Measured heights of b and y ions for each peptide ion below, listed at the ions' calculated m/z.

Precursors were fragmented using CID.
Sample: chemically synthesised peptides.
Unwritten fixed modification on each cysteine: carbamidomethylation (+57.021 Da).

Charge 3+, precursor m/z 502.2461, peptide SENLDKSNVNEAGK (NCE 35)
- 217.082 <120> b2
- 275.171 <10> y3
- 331.125 <20> b3
- 404.214 <10> y4
- 444.209 <40> b4
- 473.751 <20> y9^2+
- 494.241 <20> b9^2+
- 518.257 <100> y5
- 531.265 <110> y10^2+
- 587.807 <80> y11^2+
- 617.325 <30> y6
- 644.828 <999> y12^2+
- 709.350 <10> y13^2+

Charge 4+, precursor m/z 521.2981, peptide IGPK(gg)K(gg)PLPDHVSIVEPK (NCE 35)
- 171.113 <30> b2
- 244.166 <80> y2
- 373.208 <20> y3
- 374.205 <20> y10^3+
- 376.724 <559> b5^2+
- 386.234 <20> y7^2+
- 392.224 <10> b9^3+
- 411.899 <20> y11^3+
- 425.251 <50> b6^2+
- 437.910 <10> b10^3+
- 444.250 <320> y12^3+
- 454.764 <50> y8^2+
- 470.933 <100> b11^3+
- 472.277 <50> y4
- 481.793 <320> b7^2+
- 499.944 <70> b12^3+
- 510.303 <90> b4
- 512.277 <140> y9^2+
- 524.963 <10> y13^3+
- 530.319 <10> b8^2+
- 537.639 <10> b13^3+
- 560.803 <430> y10^2+
- 570.661 <20> b14^3+
- 585.361 <40> y5
- 587.833 <10> b9^2+
- 605.676 <20> y14^3+
- 613.676 <140> b15^3+
- 617.346 <50> y11^2+
- 638.027 <290> y15^3+
- 646.027 <20> b16^3+
- 656.362 <60> b10^2+
- 657.034 <250> y16^3+
- 665.872 <999> y12^2+
- 672.393 <90> y6
- 705.896 <10> b11^2+
- 749.412 <10> b12^2+
- 752.441 <90> b5
- 771.461 <20> y7
- 786.941 <20> y13^2+
- 805.954 <20> b13^2+
- 849.494 <10> b6
- 855.489 <10> b14^2+
- 908.520 <10> y8
- 1120.600 <30> y10

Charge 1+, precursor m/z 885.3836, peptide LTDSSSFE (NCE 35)
- 295.129 <79> y2
- 330.166 <79> b3
- 382.161 <39> y3
- 417.198 <171> b4
- 469.193 <158> y4
- 504.230 <237> b5
- 556.225 <184> y5
- 591.262 <315> b6
- 671.252 <184> y6
- 738.330 <999> b7
- 772.300 <53> y7

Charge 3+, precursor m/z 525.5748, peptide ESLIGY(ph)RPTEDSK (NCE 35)
- 234.145 <20> y2
- 416.712 <20> y7^2+
- 538.226 <50> y8^2+
- 566.737 <999> y9^2+
- 623.279 <160> y10^2+
- 671.290 <20> b11^2+
- 679.821 <30> y11^2+
- 899.402 <10> b7

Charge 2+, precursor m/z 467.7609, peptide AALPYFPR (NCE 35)
- 143.081 <60> b2
- 175.119 <40> y1
- 256.166 <310> b3
- 272.172 <110> y2
- 340.182 <999> y5^2+
- 353.218 <10> b4
- 396.724 <589> y6^2+
- 419.240 <30> y3
- 432.242 <40> y7^2+
- 516.282 <20> b5
- 582.303 <20> y4
- 663.350 <220> b6
- 679.356 <999> y5
- 760.403 <30> b7
- 792.440 <190> y6